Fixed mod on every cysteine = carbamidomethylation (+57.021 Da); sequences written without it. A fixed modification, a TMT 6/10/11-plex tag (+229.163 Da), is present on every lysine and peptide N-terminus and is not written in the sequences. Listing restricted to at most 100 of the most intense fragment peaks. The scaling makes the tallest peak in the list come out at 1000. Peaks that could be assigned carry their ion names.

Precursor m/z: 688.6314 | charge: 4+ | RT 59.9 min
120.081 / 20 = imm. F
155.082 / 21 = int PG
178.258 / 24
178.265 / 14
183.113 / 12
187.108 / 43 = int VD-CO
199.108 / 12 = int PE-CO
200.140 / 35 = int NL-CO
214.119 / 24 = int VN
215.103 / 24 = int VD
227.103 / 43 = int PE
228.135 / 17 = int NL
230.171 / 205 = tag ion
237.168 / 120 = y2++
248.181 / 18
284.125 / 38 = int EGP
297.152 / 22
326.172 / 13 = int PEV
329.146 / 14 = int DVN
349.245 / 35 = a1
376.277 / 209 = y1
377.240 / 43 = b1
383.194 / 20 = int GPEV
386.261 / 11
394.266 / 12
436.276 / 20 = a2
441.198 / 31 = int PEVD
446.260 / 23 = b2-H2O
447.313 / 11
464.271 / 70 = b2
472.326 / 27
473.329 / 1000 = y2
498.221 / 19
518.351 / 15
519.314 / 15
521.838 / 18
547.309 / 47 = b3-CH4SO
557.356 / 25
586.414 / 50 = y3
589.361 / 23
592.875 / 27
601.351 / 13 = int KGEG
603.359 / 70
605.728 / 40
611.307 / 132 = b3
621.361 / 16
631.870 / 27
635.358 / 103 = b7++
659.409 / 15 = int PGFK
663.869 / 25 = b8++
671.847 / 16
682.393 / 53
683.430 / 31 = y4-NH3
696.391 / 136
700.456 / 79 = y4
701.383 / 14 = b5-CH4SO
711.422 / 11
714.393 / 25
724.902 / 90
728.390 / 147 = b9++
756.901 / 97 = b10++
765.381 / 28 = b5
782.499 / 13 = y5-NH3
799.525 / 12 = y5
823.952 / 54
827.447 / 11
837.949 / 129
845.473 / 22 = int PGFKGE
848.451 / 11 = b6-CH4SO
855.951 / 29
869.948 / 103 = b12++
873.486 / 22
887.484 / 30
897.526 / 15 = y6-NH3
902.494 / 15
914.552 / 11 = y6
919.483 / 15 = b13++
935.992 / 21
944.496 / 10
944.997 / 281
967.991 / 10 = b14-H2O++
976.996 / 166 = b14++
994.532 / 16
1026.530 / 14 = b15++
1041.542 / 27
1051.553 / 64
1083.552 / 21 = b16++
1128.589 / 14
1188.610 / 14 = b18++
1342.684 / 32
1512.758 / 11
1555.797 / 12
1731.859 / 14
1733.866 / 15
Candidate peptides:
#1 FSM[+15.9949]PGFKGEGPEVDVNLPK [very strong]
Mods: oxidation on M3
Calculated mass: 2750.4922 Da
Matched intensity: 67%
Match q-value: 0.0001
Protein match: Neuroblast differentiation-associated protein AHNAK isoform X20 (Ahnak, A0A9J7GVT0)
Observed mass: 2750.496 Da

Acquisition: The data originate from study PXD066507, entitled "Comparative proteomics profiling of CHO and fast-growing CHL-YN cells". The sample is from Cricetulus griseus. The digesting enzyme was trypsin. The instrument was Orbitrap Fusion Lumos, and the fragmentation method was HCD.